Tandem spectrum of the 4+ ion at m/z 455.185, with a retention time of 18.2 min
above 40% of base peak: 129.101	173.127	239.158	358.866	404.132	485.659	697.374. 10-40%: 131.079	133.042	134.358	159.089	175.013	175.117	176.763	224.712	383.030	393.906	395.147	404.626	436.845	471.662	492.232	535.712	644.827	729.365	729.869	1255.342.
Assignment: HC(cam)C(cam)PHDYPVC(cam)DTTR, good, 90%
Molecular formula: C73H108N24O25S3 | Theoretical neutral mass: 1816.7080 Da | Bonds covered: 4 of 13 | Precursor neutral mass: 1816.711 Da | Residues the ladder does not order: H1-D6, P8-C10, D11-T13
Fragment matches:
b6++: 404.132
b7++: 485.659
Imm-C(cam): 133.042
y1: 175.117
int C(cam)PH: 395.147
y4: 492.232

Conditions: The sample comes from Arabidopsis thaliana. Peptides were generated by digestion with trypsin. Acquisition: HCD on Orbitrap Exploris 480.